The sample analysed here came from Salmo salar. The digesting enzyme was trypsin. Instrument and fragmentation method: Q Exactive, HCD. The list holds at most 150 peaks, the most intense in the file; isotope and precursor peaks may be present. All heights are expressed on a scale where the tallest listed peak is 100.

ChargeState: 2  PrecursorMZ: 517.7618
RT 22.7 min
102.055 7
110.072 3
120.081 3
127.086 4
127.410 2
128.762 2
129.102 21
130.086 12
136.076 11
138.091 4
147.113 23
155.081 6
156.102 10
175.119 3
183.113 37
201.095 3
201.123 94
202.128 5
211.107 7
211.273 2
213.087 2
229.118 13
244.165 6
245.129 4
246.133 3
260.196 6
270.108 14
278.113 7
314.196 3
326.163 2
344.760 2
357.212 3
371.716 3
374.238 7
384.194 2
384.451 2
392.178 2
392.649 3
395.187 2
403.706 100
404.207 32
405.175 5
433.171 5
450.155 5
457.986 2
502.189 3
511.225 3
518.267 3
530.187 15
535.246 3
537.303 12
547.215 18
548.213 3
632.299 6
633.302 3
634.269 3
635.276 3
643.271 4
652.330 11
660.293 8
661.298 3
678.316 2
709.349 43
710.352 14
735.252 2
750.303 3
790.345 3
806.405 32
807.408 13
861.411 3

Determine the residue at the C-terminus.
Lysine, symbol K.

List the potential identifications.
{"EVPGDYNIK": "99%"}

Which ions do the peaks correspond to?
102.055 → a1
127.086 → int(PG-CO)
129.102 → y1-H2O
130.086 → y1-NH3
136.076 → imm(Y)
147.113 → y1
155.081 → int(PG)
201.123 → a2
202.128 → a2 13C
211.107 → b2-H2O
229.118 → b2
260.196 → y2
270.108 → int(PGD)
278.113 → int(YN)
357.212 → y3-NH3
374.238 → y3
403.706 → y7^2
404.207 → y7^2 13C
433.171 → int(PGDY)
537.303 → y4
547.215 → int(PGDYN)
548.213 → int(PGDYN) 13C
643.271 → b6-H2O
652.330 → y5
709.349 → y6
710.352 → y6 13C
806.405 → y7
807.408 → y7 13C

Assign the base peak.
The annotation at m/z 403.706 is y7^2, which stands for the last 7 residues (PGDYNIK), charge 2+.

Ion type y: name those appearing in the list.
y1, y2, y3, y4, y5, y6 and y7.

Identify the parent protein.
Alpha-2-macroglobulin (LOC106580937, A0ABM3DLD8), residues 1317 to 1325; the same sequence is also encoded elsewhere (other genes: 2).